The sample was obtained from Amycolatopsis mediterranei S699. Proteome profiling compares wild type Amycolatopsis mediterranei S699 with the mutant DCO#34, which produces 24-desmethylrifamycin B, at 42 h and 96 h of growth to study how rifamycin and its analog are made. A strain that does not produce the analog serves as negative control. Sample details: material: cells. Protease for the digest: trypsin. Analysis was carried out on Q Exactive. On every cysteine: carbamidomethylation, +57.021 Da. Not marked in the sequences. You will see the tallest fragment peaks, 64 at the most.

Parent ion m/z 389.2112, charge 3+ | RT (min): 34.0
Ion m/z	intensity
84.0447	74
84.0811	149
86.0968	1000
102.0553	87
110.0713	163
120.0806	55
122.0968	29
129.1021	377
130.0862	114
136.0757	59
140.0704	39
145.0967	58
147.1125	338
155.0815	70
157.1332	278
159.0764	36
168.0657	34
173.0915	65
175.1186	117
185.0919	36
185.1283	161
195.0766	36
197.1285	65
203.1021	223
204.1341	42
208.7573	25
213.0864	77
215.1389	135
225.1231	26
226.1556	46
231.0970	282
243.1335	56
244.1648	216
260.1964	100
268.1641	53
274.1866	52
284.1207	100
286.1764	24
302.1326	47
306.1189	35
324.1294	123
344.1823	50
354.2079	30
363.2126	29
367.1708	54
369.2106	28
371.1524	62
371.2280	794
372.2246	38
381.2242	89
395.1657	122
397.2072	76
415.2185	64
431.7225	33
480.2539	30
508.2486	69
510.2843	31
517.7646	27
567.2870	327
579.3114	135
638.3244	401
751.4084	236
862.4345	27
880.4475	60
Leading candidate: LATELAGEHPK
Certainty: near certain, 99%
Modifications: none
Elemental formula: C51H84N14O17
Precursor error: -1.8 ppm
Bonds covered: 8 of 10
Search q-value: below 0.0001
Protein: Threonine synthase (RAM_34305, A0A9R0P324)
Protein positions: 200-210
Species: Amycolatopsis mediterranei
Observed mass: 1164.612 Da
Order taken from the database: L1-A2, G7-E8
Fragment ions: 147.1125: y1, 244.1648: y2, 381.2242: y3, 567.2870: y5, 638.3244: y6, 751.4084: y7, 880.4475: y8, 185.1283: b2, 286.1764: b3, 415.2185: b4, 129.1021: y1-H2O, 130.0862: y1-NH3, 226.1556: y2-H2O, 363.2126: y3-H2O, 862.4345: y8-H2O, 431.7225: y8-H2O 2+, 517.7646: y10-H2O 2+, 268.1641: b3-H2O, 397.2072: b4-H2O, 157.1332: a2, 145.0967: internal AT-CO, 155.0815: internal AT-H2O, 173.0915: internal AT, 203.1021: internal TE-CO, 213.0864: internal TE-H2O, 215.1389: internal EL-CO, 225.1231: internal EL-H2O, 231.0970: internal TE, 243.1335: internal EL, 302.1326: internal ATE, 306.1189: internal GEH-H2O, 324.1294: internal GEH, 344.1823: internal TEL, 395.1657: internal AGEH, 84.0447: immonium E-H2O, 84.0811: immonium K-NH3, 86.0968: immonium L/I, 102.0553: immonium E, 110.0713: immonium H